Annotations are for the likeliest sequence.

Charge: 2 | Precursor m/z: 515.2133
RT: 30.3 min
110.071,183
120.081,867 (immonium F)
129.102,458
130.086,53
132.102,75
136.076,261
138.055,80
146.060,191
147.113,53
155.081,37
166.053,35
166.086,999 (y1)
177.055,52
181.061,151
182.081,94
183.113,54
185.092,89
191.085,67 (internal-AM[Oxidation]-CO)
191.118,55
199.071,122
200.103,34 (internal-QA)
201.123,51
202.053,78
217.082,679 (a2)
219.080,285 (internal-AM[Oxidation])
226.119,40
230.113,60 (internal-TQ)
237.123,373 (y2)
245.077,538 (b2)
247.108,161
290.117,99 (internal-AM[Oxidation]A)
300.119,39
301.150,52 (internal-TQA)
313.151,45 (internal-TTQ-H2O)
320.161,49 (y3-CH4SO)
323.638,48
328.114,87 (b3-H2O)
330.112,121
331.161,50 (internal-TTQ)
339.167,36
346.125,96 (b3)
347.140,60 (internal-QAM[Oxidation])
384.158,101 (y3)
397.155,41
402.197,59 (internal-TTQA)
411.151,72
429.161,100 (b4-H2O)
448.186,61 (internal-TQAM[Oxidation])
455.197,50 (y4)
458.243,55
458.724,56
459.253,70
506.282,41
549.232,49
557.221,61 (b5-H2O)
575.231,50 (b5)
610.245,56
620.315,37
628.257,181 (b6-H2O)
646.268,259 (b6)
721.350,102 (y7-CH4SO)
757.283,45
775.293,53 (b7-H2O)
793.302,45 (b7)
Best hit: DETTQAM[Oxidation]AF (near certain)
Mods: oxidation on M7
Theoretical neutral mass: 1028.4121 Da
Matched intensity: 64%
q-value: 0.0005
Protein's organism: Homo sapiens
Measured neutral mass: 1028.412 Da

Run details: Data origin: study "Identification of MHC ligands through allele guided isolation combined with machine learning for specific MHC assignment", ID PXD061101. Taxonomy: Homo sapiens. Experimental condition: strain: LP-1; material: cell line MHC class I immunopeptides; extract: 35% acetonitrile C18 elution. Peptides analyzed as is, no protease digest. Measured on Q Exactive (HCD).